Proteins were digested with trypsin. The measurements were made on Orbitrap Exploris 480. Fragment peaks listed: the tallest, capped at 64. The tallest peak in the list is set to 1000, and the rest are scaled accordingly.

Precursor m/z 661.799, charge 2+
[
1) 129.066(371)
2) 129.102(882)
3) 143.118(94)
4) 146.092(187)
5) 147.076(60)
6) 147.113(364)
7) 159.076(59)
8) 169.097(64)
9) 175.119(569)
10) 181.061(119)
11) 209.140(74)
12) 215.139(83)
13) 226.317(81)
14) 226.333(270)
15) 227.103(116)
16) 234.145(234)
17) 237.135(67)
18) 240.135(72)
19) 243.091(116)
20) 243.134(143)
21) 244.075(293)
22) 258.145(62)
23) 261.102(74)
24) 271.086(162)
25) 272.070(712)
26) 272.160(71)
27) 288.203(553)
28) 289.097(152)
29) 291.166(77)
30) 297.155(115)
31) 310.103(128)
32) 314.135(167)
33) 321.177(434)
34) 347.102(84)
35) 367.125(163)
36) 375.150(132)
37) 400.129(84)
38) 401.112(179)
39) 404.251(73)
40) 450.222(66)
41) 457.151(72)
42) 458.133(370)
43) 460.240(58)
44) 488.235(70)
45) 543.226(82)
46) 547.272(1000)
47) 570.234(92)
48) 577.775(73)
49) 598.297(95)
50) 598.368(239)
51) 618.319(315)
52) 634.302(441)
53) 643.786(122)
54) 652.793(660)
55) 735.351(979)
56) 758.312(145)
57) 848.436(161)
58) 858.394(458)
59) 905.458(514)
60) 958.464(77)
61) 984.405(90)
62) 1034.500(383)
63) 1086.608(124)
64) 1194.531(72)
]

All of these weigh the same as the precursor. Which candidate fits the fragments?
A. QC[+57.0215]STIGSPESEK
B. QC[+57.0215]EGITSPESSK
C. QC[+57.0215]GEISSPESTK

B; QC[+57.0215]EGITSPESSK.

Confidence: 99%
Assignments: y(1)-H2O = 129.102; y(1) = 147.113; IT internal = 215.139; PE internal = 227.103; y(2) = 234.145; a(2) = 261.102; b(2)-H2O = 271.086; b(2)-NH3 = 272.070; GIT internal = 272.160; b(2) = 289.097; SPE internal = 314.135; y(3) = 321.177; C[+57.0215]EG internal = 347.102; b(3)-H2O = 400.129; b(3)-NH3 = 401.112; y(4) = 450.222; b(4)-H2O = 457.151; b(4)-NH3 = 458.133; y(5) = 547.272; b(5)-H2O = 570.234; y(6) = 634.302; precursor-H2O++ = 652.793; y(7) = 735.351; b(7)-H2O = 758.312; y(8) = 848.436; y(9) = 905.458; b(9)-H2O = 984.405; y(10) = 1034.500; y(11) = 1194.531